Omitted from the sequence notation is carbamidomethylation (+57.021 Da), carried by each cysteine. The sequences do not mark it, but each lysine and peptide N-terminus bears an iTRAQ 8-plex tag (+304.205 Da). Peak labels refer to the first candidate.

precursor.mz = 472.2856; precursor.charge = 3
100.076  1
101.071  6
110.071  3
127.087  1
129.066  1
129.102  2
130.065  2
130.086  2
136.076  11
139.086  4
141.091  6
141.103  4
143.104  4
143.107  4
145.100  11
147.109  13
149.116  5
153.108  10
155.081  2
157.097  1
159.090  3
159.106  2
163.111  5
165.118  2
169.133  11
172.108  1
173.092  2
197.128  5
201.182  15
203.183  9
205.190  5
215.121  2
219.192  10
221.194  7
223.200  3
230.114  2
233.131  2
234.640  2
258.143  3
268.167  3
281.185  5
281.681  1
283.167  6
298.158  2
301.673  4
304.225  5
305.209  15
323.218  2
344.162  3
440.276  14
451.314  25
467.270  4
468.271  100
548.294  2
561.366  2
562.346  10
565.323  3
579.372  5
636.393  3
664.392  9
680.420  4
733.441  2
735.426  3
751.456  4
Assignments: [(451.314, "y1 +K"), (579.372, "y2 +Q"), (680.420, "y3 +T"), (751.456, "y4 +A"), (468.271, "b1 +Y"), (565.323, "b2 +P"), (664.392, "b3 +V"), (735.426, "b4 +A"), (562.346, "y2-NH3"), (733.441, "y4-H2O"), (440.276, "a1"), (636.393, "a3"), (155.081, "int(AT-H2O)"), (169.133, "int(PV-CO)"), (173.092, "int(AT)"), (197.128, "int(PV)"), (101.071, "imm. Q"), (136.076, "imm. Y"), (305.209, "whole tag")]
Best candidate: YPVATQK
Posterior probability: 0.99
Modifications: only the fixed ones; Formula: C51[13C]14H107N15[15N]2O17; Monoisotopic mass: 1413.8441 Da; Matched intensity: 56%; Precursor neutral mass: 1413.835 Da; Residues whose order the peaks leave open: none

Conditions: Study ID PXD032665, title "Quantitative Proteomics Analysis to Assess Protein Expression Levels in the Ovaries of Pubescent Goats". Sample from Capra hircus. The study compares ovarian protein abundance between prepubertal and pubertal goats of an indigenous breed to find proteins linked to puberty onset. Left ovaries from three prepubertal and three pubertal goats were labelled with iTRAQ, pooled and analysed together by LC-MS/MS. The sample: strain: Anhui white goat; material: ovary; itraq mix: prepubertal and pubertal ovaries. Proteins were subjected to digestion with trypsin. MS instrument: Q Exactive HF.